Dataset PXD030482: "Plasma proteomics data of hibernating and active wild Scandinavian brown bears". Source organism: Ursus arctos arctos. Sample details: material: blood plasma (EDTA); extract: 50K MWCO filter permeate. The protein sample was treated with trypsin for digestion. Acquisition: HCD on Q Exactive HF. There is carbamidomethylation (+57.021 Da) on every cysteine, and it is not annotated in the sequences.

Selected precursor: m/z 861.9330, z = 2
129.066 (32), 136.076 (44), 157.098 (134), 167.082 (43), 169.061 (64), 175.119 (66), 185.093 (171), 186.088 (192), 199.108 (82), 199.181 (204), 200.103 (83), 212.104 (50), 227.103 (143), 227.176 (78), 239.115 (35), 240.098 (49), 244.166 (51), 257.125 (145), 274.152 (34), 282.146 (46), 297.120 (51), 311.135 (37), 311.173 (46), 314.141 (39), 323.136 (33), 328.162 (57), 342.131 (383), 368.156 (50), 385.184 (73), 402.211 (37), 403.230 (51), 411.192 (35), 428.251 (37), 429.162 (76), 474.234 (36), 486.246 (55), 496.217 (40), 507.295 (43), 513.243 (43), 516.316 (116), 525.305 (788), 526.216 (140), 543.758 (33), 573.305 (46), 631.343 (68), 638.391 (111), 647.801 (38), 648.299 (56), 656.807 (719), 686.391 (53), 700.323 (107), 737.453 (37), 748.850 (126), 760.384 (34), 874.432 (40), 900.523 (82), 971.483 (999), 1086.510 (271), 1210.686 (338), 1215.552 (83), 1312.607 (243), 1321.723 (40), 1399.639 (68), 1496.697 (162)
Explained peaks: [(175.119, "y(1) +R"), (403.230, "y(3) +VE"), (516.316, "y(4) +I"), (631.343, "y(5) +D"), (760.384, "y(6) +E"), (874.432, "y(7) +N"), (971.483, "y(8) +P"), (486.246, "y(8)++"), (1086.510, "y(9) +D"), (543.758, "y(9)++"), (1215.552, "y(10) +E"), (1312.607, "y(11) +P"), (656.807, "y(11)++"), (1399.639, "y(12) +S"), (700.323, "y(12)++"), (1496.697, "y(13) +P"), (748.850, "y(13)++"), (227.176, "b(2) +II"), (647.801, "y(11)-H2O++"), (648.299, "y(11)-NH3++"), (199.181, "a(2)"), (157.098, "internal-PS-CO"), (167.082, "internal-PS-H2O"), (185.093, "internal-PS"), (199.108, "internal-PE-CO"), (212.104, "internal-PN"), (227.103, "internal-PE"), (282.146, "internal-PSP"), (342.131, "internal-PED"), (411.192, "internal-PSPE"), (429.162, "internal-SPED"), (526.216, "internal-PSPED")]
Sequence: IIPSPEDPNEDIVER
Probability correct: 0.99
Runners-up: n/a
Molecular formula: C74H119N19O28; Theoretical neutral mass: 1721.8472 Da; Error: +2.5 ppm; Matched intensity: 63%; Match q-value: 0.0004; Residues whose order the peaks leave open: V13-E14